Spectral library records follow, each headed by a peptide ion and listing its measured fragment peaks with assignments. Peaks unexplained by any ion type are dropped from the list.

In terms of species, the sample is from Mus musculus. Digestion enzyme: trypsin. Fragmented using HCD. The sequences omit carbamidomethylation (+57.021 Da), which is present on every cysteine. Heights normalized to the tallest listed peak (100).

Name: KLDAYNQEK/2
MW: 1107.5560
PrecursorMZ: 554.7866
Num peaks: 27
101.072 6 imm. Q
101.108 6 a1
102.056 9 imm. E
129.103 100 y1-H2O
130.087 22 y1-NH3
136.076 16 imm. Y
147.113 32 y1
214.192 4 a2
224.176 5 b2-H2O
242.187 4 b2
258.145 14 y2-H2O
276.156 8 y2
300.156 5 internal-LDA
350.136 4 internal-DAY
357.213 4 b3
372.151 2 internal-NQE
386.204 2 y3-H2O
387.187 9 y3-NH3
404.214 2 y3
501.231 6 y4-NH3
518.260 7 y4
591.314 2 b5
681.320 5 y5
752.359 10 y6
850.359 5 y7-NH3
867.385 22 y7
980.473 12 y8
Probability correct: 99%

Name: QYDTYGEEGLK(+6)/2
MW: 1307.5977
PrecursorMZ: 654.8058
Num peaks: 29
101.071 19 a1
102.055 10 imm. E
135.122 91 y1-H2O
136.076 85 imm. Y
136.106 84 y1-NH3
153.133 100 y1
187.072 17 internal-GE
189.087 18 internal-DT-CO
217.082 10 internal-DT
248.206 8 y2-H2O
264.134 23 a2
266.217 47 y2
274.118 15 b2-H2O
275.103 21 b2-NH3
323.238 33 y3
389.146 10 b3-H2O
390.129 13 b3-NH3
434.269 10 y4-H2O
452.281 20 y4
491.178 14 b4-NH3
581.319 4 y5
638.345 56 y6
645.799 11 prec-H2O^2
710.278 8 b6-H2O
801.409 28 y7
839.318 11 b7-H2O
902.455 20 y8
1017.482 25 y9
1025.381 11 b9-H2O
Probability correct: 99%

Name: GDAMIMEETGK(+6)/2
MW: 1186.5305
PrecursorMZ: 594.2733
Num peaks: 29
102.055 6 imm. E
104.053 29 imm. M
135.122 31 y1-H2O
136.106 10 y1-NH3
145.061 7 a2
153.133 22 y1
173.055 31 b2
175.090 17 internal-AM-CO
192.144 5 y2-H2O
203.085 14 internal-AM
210.154 33 y2
216.098 19 a3
217.137 37 internal-MI-CO
226.082 5 b3-H2O
233.095 7 internal-ME-CO
244.093 100 b3
245.132 17 internal-MI
261.090 21 internal-ME
311.202 62 y3
347.138 6 a4
375.132 11 b4
390.132 14 internal-MEE
422.233 16 y4-H2O
440.243 17 y4
551.276 13 y5-H2O
569.286 29 y5
682.315 5 y6-H2O
700.327 73 y6
813.410 49 y7
Probability correct: 99%

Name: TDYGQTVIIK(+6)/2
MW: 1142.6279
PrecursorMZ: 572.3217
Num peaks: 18
84.045 8 imm. Q-NH3
86.097 56 imm. L/I
101.072 7 imm. Q
135.123 16 y1-H2O
136.076 100 imm. Y
136.107 17 y1-NH3
153.134 29 y1
189.087 20 a2
199.072 2 b2-H2O
201.123 8 internal-TV
217.083 23 b2
266.218 8 y2
314.208 3 internal-TVI
379.300 7 y3
386.205 2 internal-GQTV
478.371 2 y4
579.419 2 y5
764.500 10 y7
Probability correct: 99%